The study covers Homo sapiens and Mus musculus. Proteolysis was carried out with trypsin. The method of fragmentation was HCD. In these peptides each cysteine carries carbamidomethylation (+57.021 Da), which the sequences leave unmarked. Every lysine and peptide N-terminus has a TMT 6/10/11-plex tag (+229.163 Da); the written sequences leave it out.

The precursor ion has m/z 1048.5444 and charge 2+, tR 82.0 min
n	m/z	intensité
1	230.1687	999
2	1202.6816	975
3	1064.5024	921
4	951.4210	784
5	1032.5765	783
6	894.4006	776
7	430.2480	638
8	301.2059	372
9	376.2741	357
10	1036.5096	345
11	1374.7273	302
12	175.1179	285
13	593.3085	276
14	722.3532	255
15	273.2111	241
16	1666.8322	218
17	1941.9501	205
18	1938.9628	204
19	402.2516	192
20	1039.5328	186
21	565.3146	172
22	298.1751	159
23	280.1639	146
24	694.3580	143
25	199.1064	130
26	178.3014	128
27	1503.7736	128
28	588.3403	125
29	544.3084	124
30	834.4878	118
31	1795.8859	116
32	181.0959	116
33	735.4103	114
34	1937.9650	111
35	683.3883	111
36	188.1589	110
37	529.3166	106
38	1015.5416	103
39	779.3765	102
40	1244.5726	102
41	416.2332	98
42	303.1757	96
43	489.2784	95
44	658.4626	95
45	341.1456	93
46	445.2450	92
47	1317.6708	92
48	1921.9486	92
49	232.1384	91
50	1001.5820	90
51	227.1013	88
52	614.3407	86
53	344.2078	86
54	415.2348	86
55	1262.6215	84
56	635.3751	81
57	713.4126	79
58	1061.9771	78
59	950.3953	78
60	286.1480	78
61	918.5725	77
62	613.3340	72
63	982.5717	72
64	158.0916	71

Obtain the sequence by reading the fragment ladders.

The neutral mass is 2095.074 Da for the 2+ precursor at m/z 1048.5444.

The y ions, taken from the C-terminus, build up from water plus a proton (19.018):
y1 175.1179: +156.1001 = R
y2 232.1384: +57.0205 = G
y3 303.1757: +71.0373 = A
y5 489.2784: +186.1027 = maybe S + V; order not shown
y6 588.3403: +99.0619 = V
y7 735.4103: +147.0700 = F
y8 834.4878: +99.0775 = V
y10 1032.5765: +198.0887 = maybe P + T; order not shown
y12 1202.6816: +170.1051 = maybe A + V, or G + L/I; order not shown
y14 1374.7273: +172.0457 = maybe D + G; order not shown
y15 1503.7736: +129.0463 = E
y16 1666.8322: +163.0586 = Y
y17 1795.8859: +129.0537 = E
Intact peptide (MH+) less the final y ion: 300.20 = A with the terminal +229.16

b series, reading in from the N-terminus, initial value a proton (1.007):
b1 301.2059: +300.1986 = A with the terminal +229.16
b2 430.2480: +129.0421 = E
b3 593.3085: +163.0605 = Y
b4 722.3532: +129.0447 = E
b5 779.3765: +57.0233 = G
b6 894.4006: +115.0241 = D
b7 951.4210: +57.0204 = G
b8 1064.5024: +113.0814 = L/I
b? 1921.9486: +857.4462 = residues not identified by this step
MH+ - H2O - last b ion: 156.12 = R

Putting the steps together: AEYEGDGL[gap 198.0887]VFV[gap 186.1027]AGR. This is not a full sequence. Any L could be I.

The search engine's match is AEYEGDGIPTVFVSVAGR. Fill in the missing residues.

198.0887 Da is PT, whose residues add up to 198.100.
186.1027 Da is SV, whose residues add up to 186.100.
Whole peptide: calculated 2095.079 Da, measured 2095.074.

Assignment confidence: near certain
Fragment assignments: 175.12 y1; 232.14 y2; 303.18 y3; 489.28 y5; 588.34 y6; 735.41 y7; 834.49 y8; 1032.58 y10; 1202.68 y12; 1374.73 y14; 1503.77 y15; 1666.83 y16; 1795.89 y17; 301.21 b1; 430.25 b2; 593.31 b3; 722.35 b4; 779.38 b5; 894.40 b6; 951.42 b7; 1064.50 b8; 1921.95 b17; 158.09 y1-NH3; 286.15 y3-NH3; 1015.54 y10-NH3; 273.21 a1; 565.31 a3; 694.36 a4; 1036.51 a8; 1039.53 p-H2O²⁺; 181.10 int PT-H2O; 199.11 int PT; 280.16 int PTV-H2O; 298.18 int PTV; 445.25 int PTVF; 544.31 int PTVFV; 230.17 intact tag